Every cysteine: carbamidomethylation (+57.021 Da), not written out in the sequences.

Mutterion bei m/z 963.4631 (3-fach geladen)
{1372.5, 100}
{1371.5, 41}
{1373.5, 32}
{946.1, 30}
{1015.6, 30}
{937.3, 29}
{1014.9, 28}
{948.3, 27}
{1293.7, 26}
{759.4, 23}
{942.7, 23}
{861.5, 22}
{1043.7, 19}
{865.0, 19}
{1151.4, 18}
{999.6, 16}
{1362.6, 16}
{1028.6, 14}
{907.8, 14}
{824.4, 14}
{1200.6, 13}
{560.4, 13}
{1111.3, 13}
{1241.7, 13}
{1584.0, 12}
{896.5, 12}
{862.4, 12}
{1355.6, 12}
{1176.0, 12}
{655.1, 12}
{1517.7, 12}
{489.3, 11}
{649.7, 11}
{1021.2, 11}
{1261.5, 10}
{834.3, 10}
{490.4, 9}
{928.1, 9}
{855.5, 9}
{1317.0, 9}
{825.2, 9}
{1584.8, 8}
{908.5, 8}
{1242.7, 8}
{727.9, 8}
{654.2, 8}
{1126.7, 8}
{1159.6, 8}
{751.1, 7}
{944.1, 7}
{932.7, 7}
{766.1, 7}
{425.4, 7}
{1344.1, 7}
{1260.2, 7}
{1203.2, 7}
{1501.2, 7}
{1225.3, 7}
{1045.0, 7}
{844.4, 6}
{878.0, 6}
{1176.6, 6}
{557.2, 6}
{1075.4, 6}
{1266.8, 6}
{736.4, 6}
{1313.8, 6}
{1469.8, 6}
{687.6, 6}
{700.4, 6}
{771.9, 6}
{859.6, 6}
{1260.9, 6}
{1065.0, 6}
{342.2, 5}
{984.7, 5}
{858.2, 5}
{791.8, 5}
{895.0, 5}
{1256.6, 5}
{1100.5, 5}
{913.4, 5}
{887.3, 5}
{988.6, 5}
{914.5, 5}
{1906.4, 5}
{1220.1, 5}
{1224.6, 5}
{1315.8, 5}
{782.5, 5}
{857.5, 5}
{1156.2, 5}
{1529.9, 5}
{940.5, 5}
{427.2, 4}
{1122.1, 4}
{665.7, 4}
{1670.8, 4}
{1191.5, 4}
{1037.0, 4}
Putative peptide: LAALGQNDTDLQ(deam)MPIMTNVGDEAWGVK - 30%; or LAALGQNDTDLQMPIMTN(deam)VGDEAWGVK - 30%; or LAALGQN(deam)DTDLQMPIMTNVGDEAWGVK - 20%; or LAALGQ(deam)NDTDLQMPIMTNVGDEAWGVK - 5%
These differ only in where the modification sits.
Protein match: Acetyl-CoA decarbonylase/synthase complex subunit delta (acsD, A0AAC9QTQ6)
Position in protein: 227-253
Organism: Eubacterium limosum
Observed mass: 2887.367 Da
Fragment matches, assuming the first: y_4 at 489.3, y_5 at 560.4, y_15++ at 824.4, b_16++ at 857.5, y_8 at 861.5, y_8 M+1 at 862.4, b_10 at 999.6, b_19++ at 1014.9, y_20++ at 1111.3, b_22-H2O++ at 1156.2, b_23++ at 1200.6, b_12-NH3 at 1224.6, b_12 at 1241.7, b_12 M+1 at 1242.7, y_23++ at 1260.9, b_24++ at 1293.7, y_24++ at 1317.0, b_26++ at 1371.5, b_14 at 1469.8

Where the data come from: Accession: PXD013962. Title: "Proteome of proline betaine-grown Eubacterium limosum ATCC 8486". The origin of the sample is Eubacterium limosum. Digestion of the proteins employed trypsin. MS used: Orbitrap Fusion. Fragment m/z values are accurate only to about 0.5.